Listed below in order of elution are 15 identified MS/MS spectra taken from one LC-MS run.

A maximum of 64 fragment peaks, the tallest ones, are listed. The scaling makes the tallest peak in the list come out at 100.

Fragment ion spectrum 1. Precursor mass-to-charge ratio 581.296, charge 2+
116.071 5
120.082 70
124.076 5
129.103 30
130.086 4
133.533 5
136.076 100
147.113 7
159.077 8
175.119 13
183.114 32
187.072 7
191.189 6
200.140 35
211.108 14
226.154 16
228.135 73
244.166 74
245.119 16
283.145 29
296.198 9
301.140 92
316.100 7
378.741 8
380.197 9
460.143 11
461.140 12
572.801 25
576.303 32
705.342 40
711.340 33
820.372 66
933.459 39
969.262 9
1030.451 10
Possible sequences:
1. INLDESGSTPK via the M+1 peak (secure)
Theoretical neutral mass: 1159.5721 Da
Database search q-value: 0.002
Neutral mass: 1160.577 Da (M+1 peak)
Peaks accounted for:
116.071 5 none
120.082 70 none
124.076 5 none
129.103 30 y1-H2O
130.086 4 y1-NH3
133.533 5 none
136.076 100 none
147.113 7 y1
159.077 8 none
175.119 13 none
183.114 32 none
187.072 7 none
191.189 6 none
200.140 35 a2
211.108 14 b2-NH3
226.154 16 y2-H2O
228.135 73 b2
244.166 74 y2
245.119 16 none
283.145 29 none
296.198 9 none
301.140 92 none
316.100 7 none
378.741 8 none
380.197 9 none
460.143 11 none
461.140 12 none
572.801 25 none
576.303 32 y6
705.342 40 y7
711.340 33 b7-H2O
820.372 66 y8
933.459 39 y9
969.262 9 none
1030.451 10 none

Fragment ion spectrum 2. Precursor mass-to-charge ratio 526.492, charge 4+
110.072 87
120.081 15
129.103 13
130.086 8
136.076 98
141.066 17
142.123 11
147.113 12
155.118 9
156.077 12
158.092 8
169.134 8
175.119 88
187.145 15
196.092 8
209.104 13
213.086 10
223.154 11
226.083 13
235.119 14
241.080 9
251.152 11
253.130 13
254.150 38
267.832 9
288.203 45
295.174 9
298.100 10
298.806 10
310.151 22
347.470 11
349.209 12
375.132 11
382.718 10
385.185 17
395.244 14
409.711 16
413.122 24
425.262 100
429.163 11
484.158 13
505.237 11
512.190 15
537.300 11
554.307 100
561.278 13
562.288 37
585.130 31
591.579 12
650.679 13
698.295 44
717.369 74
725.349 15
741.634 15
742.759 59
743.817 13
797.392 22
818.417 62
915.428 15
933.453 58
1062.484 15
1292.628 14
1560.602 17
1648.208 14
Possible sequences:
1. LTAHC(cam)DVNQEDTYEHIR via the M+2 peak (secure)
Theoretical neutral mass: 2099.9331 Da
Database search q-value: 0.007
Neutral mass: 2101.939 Da (M+2 peak)
Peaks accounted for:
110.072 87 imm(H)
120.081 15 none
129.103 13 none
130.086 8 none
136.076 98 imm(Y)
141.066 17 none
142.123 11 none
147.113 12 none
155.118 9 none
156.077 12 none
158.092 8 y1-NH3
169.134 8 none
175.119 88 y1
187.145 15 a2
196.092 8 none
209.104 13 internal AH
213.086 10 none
223.154 11 internal HI-CO
226.083 13 none
235.119 14 none
241.080 9 none
251.152 11 internal HI
253.130 13 none
254.150 38 none
267.832 9 none
288.203 45 y2
295.174 9 none
298.100 10 internal HC(cam)
298.806 10 none
310.151 22 internal TAH
347.470 11 none
349.209 12 none
375.132 11 internal C(cam)DV
382.718 10 none
385.185 17 none
395.244 14 none
409.711 16 y6^2
413.122 24 internal HC(cam)D
425.262 100 y3
429.163 11 none
484.158 13 internal AHC(cam)D
505.237 11 none
512.190 15 internal HC(cam)DV
537.300 11 none
554.307 100 y4
561.278 13 none
562.288 37 none
585.130 31 none
591.579 12 none
650.679 13 none
698.295 44 b6
717.369 74 y5
725.349 15 none
741.634 15 none
742.759 59 none
743.817 13 none
797.392 22 none
818.417 62 y6
915.428 15 y7-H2O
933.453 58 y7
1062.484 15 y8
1292.628 14 none
1560.602 17 none
1648.208 14 none

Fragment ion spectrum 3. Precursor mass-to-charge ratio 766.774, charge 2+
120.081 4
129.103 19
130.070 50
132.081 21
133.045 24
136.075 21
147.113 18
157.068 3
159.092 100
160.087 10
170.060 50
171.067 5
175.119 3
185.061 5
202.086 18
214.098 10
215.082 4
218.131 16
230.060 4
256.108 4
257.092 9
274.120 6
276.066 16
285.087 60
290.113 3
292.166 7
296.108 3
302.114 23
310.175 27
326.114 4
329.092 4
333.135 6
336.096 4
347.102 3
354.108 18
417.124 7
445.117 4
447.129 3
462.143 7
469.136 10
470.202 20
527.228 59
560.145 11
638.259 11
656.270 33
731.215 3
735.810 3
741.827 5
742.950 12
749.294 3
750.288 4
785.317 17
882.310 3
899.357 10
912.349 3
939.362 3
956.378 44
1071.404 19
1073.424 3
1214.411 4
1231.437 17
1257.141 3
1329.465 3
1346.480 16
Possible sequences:
1. WDC(cam)DGNQ(deam)EGC(cam)YK (probable)
Theoretical neutral mass: 1531.5344 Da
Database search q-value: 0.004
Neutral mass: 1531.533 Da
Peaks accounted for:
120.081 4 none
129.103 19 y1-H2O
130.070 50 none
132.081 21 none
133.045 24 none
136.075 21 imm(Y)
147.113 18 y1
157.068 3 none
159.092 100 imm(W)
160.087 10 none
170.060 50 none
171.067 5 none
175.119 3 none
185.061 5 none
202.086 18 none
214.098 10 none
215.082 4 none
218.131 16 none
230.060 4 none
256.108 4 none
257.092 9 none
274.120 6 a2
276.066 16 internal DC(cam)
285.087 60 none
290.113 3 none
292.166 7 y2-H2O
296.108 3 none
302.114 23 b2
310.175 27 y2
326.114 4 none
329.092 4 internal EGC(cam)-H2O
333.135 6 none
336.096 4 none
347.102 3 internal EGC(cam)
354.108 18 none
417.124 7 none
445.117 4 none
447.129 3 internal C(cam)DGN
462.143 7 b3
469.136 10 none
470.202 20 y3
527.228 59 y4
560.145 11 none
638.259 11 y5-H2O
656.270 33 y5
731.215 3 b6-NH3
735.810 3 none
741.827 5 none
742.950 12 none
749.294 3 none
750.288 4 none
785.317 17 y6
882.310 3 none
899.357 10 y7
912.349 3 none
939.362 3 none
956.378 44 y8
1071.404 19 y9
1073.424 3 none
1214.411 4 y10-NH3
1231.437 17 y10
1257.141 3 none
1329.465 3 none
1346.480 16 none

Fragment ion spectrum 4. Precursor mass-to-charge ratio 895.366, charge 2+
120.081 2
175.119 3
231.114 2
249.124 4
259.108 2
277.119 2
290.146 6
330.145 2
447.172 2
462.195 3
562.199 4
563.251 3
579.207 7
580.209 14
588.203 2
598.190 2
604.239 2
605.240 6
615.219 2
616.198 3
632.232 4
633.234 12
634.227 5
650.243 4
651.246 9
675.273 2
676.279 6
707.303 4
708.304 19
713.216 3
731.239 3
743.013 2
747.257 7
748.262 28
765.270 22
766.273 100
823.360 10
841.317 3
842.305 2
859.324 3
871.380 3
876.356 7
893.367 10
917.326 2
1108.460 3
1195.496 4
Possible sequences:
1. EFASC(cam)SGNNPYTGDDR (probable)
Theoretical neutral mass: 1788.7009 Da
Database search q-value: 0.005
Neutral mass: 1788.717 Da
Specificity: one end was not made by the enzyme
Peaks accounted for:
120.081 2 imm(F)
175.119 3 y1
231.114 2 none
249.124 4 a2
259.108 2 b2-H2O
277.119 2 b2
290.146 6 y2
330.145 2 b3-H2O
447.172 2 none
462.195 3 y4
562.199 4 none
563.251 3 none
579.207 7 none
580.209 14 none
588.203 2 none
598.190 2 none
604.239 2 none
605.240 6 none
615.219 2 none
616.198 3 none
632.232 4 none
633.234 12 none
634.227 5 none
650.243 4 none
651.246 9 none
675.273 2 none
676.279 6 none
707.303 4 none
708.304 19 none
713.216 3 none
731.239 3 none
743.013 2 none
747.257 7 none
748.262 28 none
765.270 22 none
766.273 100 none
823.360 10 y7
841.317 3 none
842.305 2 none
859.324 3 none
871.380 3 none
876.356 7 none
893.367 10 none
917.326 2 none
1108.460 3 y10
1195.496 4 y11

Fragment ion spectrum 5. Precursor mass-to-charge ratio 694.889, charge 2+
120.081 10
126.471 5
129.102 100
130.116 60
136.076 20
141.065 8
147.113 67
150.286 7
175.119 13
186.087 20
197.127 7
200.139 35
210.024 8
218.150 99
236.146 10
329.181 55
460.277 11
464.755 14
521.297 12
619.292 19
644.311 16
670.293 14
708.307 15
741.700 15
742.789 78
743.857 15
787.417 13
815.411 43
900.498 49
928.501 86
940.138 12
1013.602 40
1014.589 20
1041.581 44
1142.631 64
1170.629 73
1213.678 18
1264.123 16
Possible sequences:
1. ANYNRPVLLEAK via the M+1 peak (secure)
Theoretical neutral mass: 1386.7619 Da
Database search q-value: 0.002
Neutral mass: 1387.763 Da (M+1 peak)
Peaks accounted for:
120.081 10 none
126.471 5 none
129.102 100 y1-H2O
130.116 60 none
136.076 20 imm(Y)
141.065 8 none
147.113 67 y1
150.286 7 none
175.119 13 none
186.087 20 b2
197.127 7 internal PV
200.139 35 y2-H2O
210.024 8 none
218.150 99 y2
236.146 10 none
329.181 55 y3-H2O
460.277 11 y4
464.755 14 b8^2
521.297 12 b9^2
619.292 19 b5
644.311 16 none
670.293 14 none
708.307 15 none
741.700 15 none
742.789 78 none
743.857 15 none
787.417 13 a7
815.411 43 b7
900.498 49 none
928.501 86 b8
940.138 12 none
1013.602 40 none
1014.589 20 none
1041.581 44 b9
1142.631 64 a10
1170.629 73 b10
1213.678 18 none
1264.123 16 none

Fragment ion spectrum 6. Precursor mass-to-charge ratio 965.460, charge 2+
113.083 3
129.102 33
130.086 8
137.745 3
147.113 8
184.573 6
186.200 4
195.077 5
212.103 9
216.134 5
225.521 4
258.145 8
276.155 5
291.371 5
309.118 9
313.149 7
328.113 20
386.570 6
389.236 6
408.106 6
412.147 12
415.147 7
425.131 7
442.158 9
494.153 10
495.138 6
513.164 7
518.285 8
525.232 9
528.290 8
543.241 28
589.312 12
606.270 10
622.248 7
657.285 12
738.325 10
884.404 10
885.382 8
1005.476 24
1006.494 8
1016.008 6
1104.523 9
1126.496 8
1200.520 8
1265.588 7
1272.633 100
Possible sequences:
1. NPDDSKPAVSAEEAELEK via the M+1 peak (secure)
Theoretical neutral mass: 1927.9011 Da
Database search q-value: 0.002
Neutral mass: 1928.905 Da (M+1 peak)
Peaks accounted for:
113.083 3 none
129.102 33 y1-H2O
130.086 8 y1-NH3
137.745 3 none
147.113 8 y1
184.573 6 none
186.200 4 none
195.077 5 b2-NH3
212.103 9 b2
216.134 5 internal SK
225.521 4 none
258.145 8 y2-H2O
276.155 5 y2
291.371 5 none
309.118 9 b3-H2O
313.149 7 none
328.113 20 internal PDD
386.570 6 none
389.236 6 y3
408.106 6 none
412.147 12 none
415.147 7 internal PDDS
425.131 7 b4-NH3
442.158 9 b4
494.153 10 none
495.138 6 none
513.164 7 none
518.285 8 y4
525.232 9 none
528.290 8 none
543.241 28 internal PDDSK
589.312 12 y5
606.270 10 b12^2
622.248 7 none
657.285 12 b6
738.325 10 none
884.404 10 none
885.382 8 none
1005.476 24 y9
1006.494 8 none
1016.008 6 none
1104.523 9 y10
1126.496 8 none
1200.520 8 none
1265.588 7 none
1272.633 100 y12

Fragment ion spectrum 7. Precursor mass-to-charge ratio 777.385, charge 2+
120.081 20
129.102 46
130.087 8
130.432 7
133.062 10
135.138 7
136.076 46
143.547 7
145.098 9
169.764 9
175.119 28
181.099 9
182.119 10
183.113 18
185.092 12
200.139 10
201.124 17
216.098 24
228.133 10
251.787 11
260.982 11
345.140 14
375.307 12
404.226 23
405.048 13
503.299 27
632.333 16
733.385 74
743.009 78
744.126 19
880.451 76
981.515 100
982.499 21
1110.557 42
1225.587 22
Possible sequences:
1. GAVTNETFTEVTQR via the M+1 peak (secure)
Theoretical neutral mass: 1551.7529 Da
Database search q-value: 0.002
Neutral mass: 1552.755 Da (M+1 peak)
Peaks accounted for:
120.081 20 imm(F)
129.102 46 none
130.087 8 none
130.432 7 none
133.062 10 none
135.138 7 none
136.076 46 none
143.547 7 none
145.098 9 none
169.764 9 none
175.119 28 y1
181.099 9 none
182.119 10 none
183.113 18 internal VT-H2O
185.092 12 none
200.139 10 a3
201.124 17 internal VT
216.098 24 internal TN
228.133 10 b3
251.787 11 none
260.982 11 none
345.140 14 internal TNE
375.307 12 none
404.226 23 y3
405.048 13 none
503.299 27 y4
632.333 16 y5
733.385 74 y6
743.009 78 none
744.126 19 none
880.451 76 y7
981.515 100 y8
982.499 21 none
1110.557 42 y9
1225.587 22 none

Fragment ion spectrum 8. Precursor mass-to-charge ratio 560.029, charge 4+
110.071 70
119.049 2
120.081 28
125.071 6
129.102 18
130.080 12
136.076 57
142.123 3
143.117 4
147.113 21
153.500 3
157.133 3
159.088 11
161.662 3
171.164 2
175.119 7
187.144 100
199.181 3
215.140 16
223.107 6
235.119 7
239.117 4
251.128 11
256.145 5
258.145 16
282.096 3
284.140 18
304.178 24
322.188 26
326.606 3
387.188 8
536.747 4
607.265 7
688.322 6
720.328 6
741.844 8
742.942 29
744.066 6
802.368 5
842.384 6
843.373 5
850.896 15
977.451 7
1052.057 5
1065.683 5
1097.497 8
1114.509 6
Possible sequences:
1. TLAIHPWTTTHEQLSDEEK via the M+1 peak (probable)
Theoretical neutral mass: 2235.0808 Da
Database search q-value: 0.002
Neutral mass: 2236.087 Da (M+1 peak)
Peaks accounted for:
110.071 70 imm(H)
119.049 2 none
120.081 28 none
125.071 6 none
129.102 18 y1-H2O
130.080 12 none
136.076 57 none
142.123 3 none
143.117 4 none
147.113 21 y1
153.500 3 none
157.133 3 none
159.088 11 none
161.662 3 none
171.164 2 none
175.119 7 none
187.144 100 a2
199.181 3 none
215.140 16 b2
223.107 6 none
235.119 7 internal HP
239.117 4 internal TH
251.128 11 none
256.145 5 internal PW-CO
258.145 16 y2-H2O
282.096 3 none
284.140 18 internal PW
304.178 24 none
322.188 26 internal AIH
326.606 3 none
387.188 8 y3-H2O
536.747 4 none
607.265 7 y5
688.322 6 none
720.328 6 none
741.844 8 none
742.942 29 none
744.066 6 none
802.368 5 y13^2
842.384 6 y14-NH3^2
843.373 5 none
850.896 15 y14^2
977.451 7 y8
1052.057 5 none
1065.683 5 none
1097.497 8 none
1114.509 6 y9

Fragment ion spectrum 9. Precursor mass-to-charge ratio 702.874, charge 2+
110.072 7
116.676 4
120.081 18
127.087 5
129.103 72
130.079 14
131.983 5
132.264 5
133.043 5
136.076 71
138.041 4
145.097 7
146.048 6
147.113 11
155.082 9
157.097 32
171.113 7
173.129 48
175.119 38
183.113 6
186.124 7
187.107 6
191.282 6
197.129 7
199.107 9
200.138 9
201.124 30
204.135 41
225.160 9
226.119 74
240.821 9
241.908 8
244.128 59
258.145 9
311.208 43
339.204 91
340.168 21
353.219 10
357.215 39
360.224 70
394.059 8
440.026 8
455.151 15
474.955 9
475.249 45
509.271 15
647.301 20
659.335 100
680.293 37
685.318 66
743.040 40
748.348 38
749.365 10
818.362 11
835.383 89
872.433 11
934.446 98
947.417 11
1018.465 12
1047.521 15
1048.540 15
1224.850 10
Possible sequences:
1. GVSLIVSTGDDGVGK via the M+1 peak (secure)
Theoretical neutral mass: 1402.7304 Da
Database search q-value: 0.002
Neutral mass: 1403.733 Da (M+1 peak)
Peaks accounted for:
110.072 7 none
116.676 4 none
120.081 18 none
127.087 5 none
129.103 72 a2
130.079 14 none
131.983 5 none
132.264 5 none
133.043 5 none
136.076 71 none
138.041 4 none
145.097 7 none
146.048 6 none
147.113 11 y1
155.082 9 none
157.097 32 b2
171.113 7 none
173.129 48 internal SL-CO
175.119 38 none
183.113 6 internal SL-H2O
186.124 7 y2-H2O
187.107 6 y2-NH3
191.282 6 none
197.129 7 none
199.107 9 none
200.138 9 none
201.124 30 internal SL
204.135 41 y2
225.160 9 none
226.119 74 b3-H2O
240.821 9 none
241.908 8 none
244.128 59 b3
258.145 9 none
311.208 43 none
339.204 91 b4-H2O
340.168 21 none
353.219 10 none
357.215 39 b4
360.224 70 y4
394.059 8 none
440.026 8 none
455.151 15 none
474.955 9 none
475.249 45 y5
509.271 15 none
647.301 20 y7
659.335 100 none
680.293 37 none
685.318 66 none
743.040 40 none
748.348 38 y8
749.365 10 none
818.362 11 y9-NH3
835.383 89 y9
872.433 11 none
934.446 98 y10
947.417 11 none
1018.465 12 none
1047.521 15 y11
1048.540 15 none
1224.850 10 none

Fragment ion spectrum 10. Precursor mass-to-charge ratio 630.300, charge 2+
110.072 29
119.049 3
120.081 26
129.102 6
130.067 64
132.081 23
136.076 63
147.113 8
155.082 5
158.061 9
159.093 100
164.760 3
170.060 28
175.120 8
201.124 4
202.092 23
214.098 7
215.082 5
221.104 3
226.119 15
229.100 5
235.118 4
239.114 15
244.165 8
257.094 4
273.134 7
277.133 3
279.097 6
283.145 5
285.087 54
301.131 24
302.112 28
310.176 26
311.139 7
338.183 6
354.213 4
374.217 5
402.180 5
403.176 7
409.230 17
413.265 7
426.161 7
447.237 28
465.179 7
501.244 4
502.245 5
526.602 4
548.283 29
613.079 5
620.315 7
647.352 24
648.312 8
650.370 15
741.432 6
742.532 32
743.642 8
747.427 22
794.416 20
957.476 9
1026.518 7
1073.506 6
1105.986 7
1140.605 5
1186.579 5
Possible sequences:
1. WDYFVTHYK via the M+1 peak (secure)
Theoretical neutral mass: 1257.5819 Da
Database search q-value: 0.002
Neutral mass: 1258.585 Da (M+1 peak)
Peaks accounted for:
110.072 29 imm(H)
119.049 3 none
120.081 26 imm(F)
129.102 6 y1-H2O
130.067 64 none
132.081 23 none
136.076 63 imm(Y)
147.113 8 y1
155.082 5 none
158.061 9 none
159.093 100 imm(W)
164.760 3 none
170.060 28 none
175.120 8 none
201.124 4 internal VT
202.092 23 none
214.098 7 none
215.082 5 none
221.104 3 internal TH-H2O
226.119 15 none
229.100 5 none
235.118 4 none
239.114 15 internal TH
244.165 8 none
257.094 4 none
273.134 7 internal HY-CO
277.133 3 none
279.097 6 internal DY
283.145 5 internal YF-CO
285.087 54 none
301.131 24 internal HY
302.112 28 b2
310.176 26 y2
311.139 7 internal YF
338.183 6 internal VTH
354.213 4 none
374.217 5 none
402.180 5 internal THY
403.176 7 none
409.230 17 none
413.265 7 none
426.161 7 none
447.237 28 y3
465.179 7 b3
501.244 4 internal VTHY
502.245 5 internal VTHY isotope
526.602 4 none
548.283 29 y4
613.079 5 none
620.315 7 none
647.352 24 y5
648.312 8 none
650.370 15 none
741.432 6 none
742.532 32 none
743.642 8 none
747.427 22 none
794.416 20 y6
957.476 9 y7
1026.518 7 none
1073.506 6 none
1105.986 7 none
1140.605 5 none
1186.579 5 none

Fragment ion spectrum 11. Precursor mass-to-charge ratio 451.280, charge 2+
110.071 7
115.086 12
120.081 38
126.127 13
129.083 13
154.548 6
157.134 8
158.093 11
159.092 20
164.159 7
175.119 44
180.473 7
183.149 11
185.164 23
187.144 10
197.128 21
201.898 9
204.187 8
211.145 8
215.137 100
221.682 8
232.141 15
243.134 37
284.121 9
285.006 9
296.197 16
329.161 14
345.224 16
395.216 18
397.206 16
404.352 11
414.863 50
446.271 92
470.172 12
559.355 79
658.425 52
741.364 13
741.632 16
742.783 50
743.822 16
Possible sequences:
1. ELVLTLGR via the M+1 peak (secure)
Theoretical neutral mass: 899.5440 Da
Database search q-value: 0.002
Neutral mass: 900.545 Da (M+1 peak)
Peaks accounted for:
110.071 7 none
115.086 12 none
120.081 38 none
126.127 13 none
129.083 13 none
154.548 6 none
157.134 8 none
158.093 11 y1-NH3
159.092 20 none
164.159 7 none
175.119 44 y1
180.473 7 none
183.149 11 none
185.164 23 none
187.144 10 none
197.128 21 none
201.898 9 none
204.187 8 none
211.145 8 none
215.137 100 a2
221.682 8 none
232.141 15 y2
243.134 37 b2
284.121 9 none
285.006 9 none
296.197 16 none
329.161 14 none
345.224 16 y3
395.216 18 none
397.206 16 none
404.352 11 none
414.863 50 none
446.271 92 y4
470.172 12 none
559.355 79 y5
658.425 52 y6
741.364 13 none
741.632 16 none
742.783 50 none
743.822 16 none

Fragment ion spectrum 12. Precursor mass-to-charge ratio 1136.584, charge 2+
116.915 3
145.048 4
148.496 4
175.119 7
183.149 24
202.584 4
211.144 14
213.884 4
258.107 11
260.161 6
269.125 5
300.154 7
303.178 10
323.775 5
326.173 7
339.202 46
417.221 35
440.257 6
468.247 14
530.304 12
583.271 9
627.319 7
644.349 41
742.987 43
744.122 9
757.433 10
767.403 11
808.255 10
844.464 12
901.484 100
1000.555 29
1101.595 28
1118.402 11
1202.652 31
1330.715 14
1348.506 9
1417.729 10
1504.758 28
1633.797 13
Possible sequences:
1. AIDPLQESSQTTVGSINLNQR via the M+1 peak (secure)
Theoretical neutral mass: 2270.1503 Da
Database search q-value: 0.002
Neutral mass: 2271.153 Da (M+1 peak)
Peaks accounted for:
116.915 3 none
145.048 4 none
148.496 4 none
175.119 7 y1
183.149 24 internal PL-CO
202.584 4 none
211.144 14 internal PL
213.884 4 none
258.107 11 internal QE
260.161 6 none
269.125 5 none
300.154 7 b3
303.178 10 y2
323.775 5 none
326.173 7 internal IDP
339.202 46 internal PLQ
417.221 35 y3
440.257 6 none
468.247 14 internal PLQE
530.304 12 y4
583.271 9 none
627.319 7 y5-NH3
644.349 41 y5
742.987 43 none
744.122 9 none
757.433 10 y6
767.403 11 b7
808.255 10 none
844.464 12 y7
901.484 100 y8
1000.555 29 y9
1101.595 28 y10
1118.402 11 none
1202.652 31 y11
1330.715 14 y12
1348.506 9 none
1417.729 10 y13
1504.758 28 y14
1633.797 13 y15

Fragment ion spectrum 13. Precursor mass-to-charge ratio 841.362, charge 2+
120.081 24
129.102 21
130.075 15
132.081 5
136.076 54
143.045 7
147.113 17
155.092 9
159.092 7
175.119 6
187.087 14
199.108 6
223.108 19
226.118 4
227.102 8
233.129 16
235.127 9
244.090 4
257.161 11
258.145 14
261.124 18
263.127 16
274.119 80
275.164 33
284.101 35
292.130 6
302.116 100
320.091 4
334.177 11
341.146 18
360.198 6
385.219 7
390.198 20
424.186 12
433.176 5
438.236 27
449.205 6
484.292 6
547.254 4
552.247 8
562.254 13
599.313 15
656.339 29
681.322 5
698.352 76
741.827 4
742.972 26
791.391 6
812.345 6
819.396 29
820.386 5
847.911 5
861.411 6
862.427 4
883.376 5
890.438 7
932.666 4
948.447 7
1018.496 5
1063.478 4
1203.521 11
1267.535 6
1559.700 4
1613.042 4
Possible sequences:
1. DWIGM(ox)DSYPYYQK (secure)
Theoretical neutral mass: 1680.7130 Da
Neutral mass: 1680.709 Da
Specificity: one end was not made by the enzyme
Peaks accounted for:
120.081 24 none
129.102 21 y1-H2O
130.075 15 none
132.081 5 none
136.076 54 imm(Y)
143.045 7 none
147.113 17 y1
155.092 9 none
159.092 7 imm(W)
175.119 6 none
187.087 14 none
199.108 6 none
223.108 19 none
226.118 4 none
227.102 8 none
233.129 16 internal YP-CO
235.127 9 none
244.090 4 none
257.161 11 y2-H2O
258.145 14 y2-NH3
261.124 18 internal YP
263.127 16 none
274.119 80 a2
275.164 33 none
284.101 35 b2-H2O
292.130 6 internal YQ
302.116 100 b2
320.091 4 internal GM(ox)D
334.177 11 none
341.146 18 none
360.198 6 none
385.219 7 none
390.198 20 none
424.186 12 internal YPY
433.176 5 internal IGM(ox)D
438.236 27 y3
449.205 6 none
484.292 6 none
547.254 4 none
552.247 8 internal PYYQ
562.254 13 none
599.313 15 none
656.339 29 none
681.322 5 y5-NH3
698.352 76 y5
741.827 4 none
742.972 26 none
791.391 6 none
812.345 6 none
819.396 29 none
820.386 5 none
847.911 5 none
861.411 6 y6
862.427 4 none
883.376 5 none
890.438 7 none
932.666 4 none
948.447 7 y7
1018.496 5 none
1063.478 4 y8
1203.521 11 none
1267.535 6 y10
1559.700 4 none
1613.042 4 none

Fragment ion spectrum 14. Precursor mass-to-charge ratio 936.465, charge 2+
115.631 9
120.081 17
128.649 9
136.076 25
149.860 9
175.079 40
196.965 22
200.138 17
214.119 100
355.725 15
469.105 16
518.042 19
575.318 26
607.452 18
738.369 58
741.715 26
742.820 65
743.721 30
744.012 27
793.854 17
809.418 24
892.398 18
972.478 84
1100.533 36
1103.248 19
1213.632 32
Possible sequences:
1. VNLDTDLQYAYTEGIR via the M+1 peak (probable)
Theoretical neutral mass: 1869.9109 Da
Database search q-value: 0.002
Neutral mass: 1870.915 Da (M+1 peak)
Peaks accounted for:
115.631 9 none
120.081 17 none
128.649 9 none
136.076 25 imm(Y)
149.860 9 none
175.079 40 none
196.965 22 none
200.138 17 none
214.119 100 b2
355.725 15 none
469.105 16 none
518.042 19 none
575.318 26 y5
607.452 18 none
738.369 58 y6
741.715 26 none
742.820 65 none
743.721 30 none
744.012 27 none
793.854 17 none
809.418 24 y7
892.398 18 none
972.478 84 y8
1100.533 36 y9
1103.248 19 none
1213.632 32 y10

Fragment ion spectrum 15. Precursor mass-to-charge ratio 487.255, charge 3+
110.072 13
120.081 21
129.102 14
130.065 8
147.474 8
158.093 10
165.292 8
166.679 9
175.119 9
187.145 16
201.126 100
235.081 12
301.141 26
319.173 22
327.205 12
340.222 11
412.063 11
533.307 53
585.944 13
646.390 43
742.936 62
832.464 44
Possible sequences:
1. DLFNHWITISGR via the M+1 peak (probable)
Theoretical neutral mass: 1457.7415 Da
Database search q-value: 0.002
Neutral mass: 1458.743 Da (M+1 peak)
Peaks accounted for:
110.072 13 imm(H)
120.081 21 imm(F)
129.102 14 none
130.065 8 none
147.474 8 none
158.093 10 y1-NH3
165.292 8 none
166.679 9 none
175.119 9 y1
187.145 16 none
201.126 100 a2
235.081 12 none
301.141 26 none
319.173 22 y3
327.205 12 none
340.222 11 none
412.063 11 none
533.307 53 y5
585.944 13 none
646.390 43 y6
742.936 62 none
832.464 44 y7

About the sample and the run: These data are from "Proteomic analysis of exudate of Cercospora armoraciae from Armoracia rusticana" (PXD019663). Sample species: Cercospora armoraciae. Sample conditions: material: hyphal exudate droplets; medium: potato dextrose agar; time: 20 days growth. The digest was prepared with trypsin. MS/MS acquired on Orbitrap Fusion Lumos.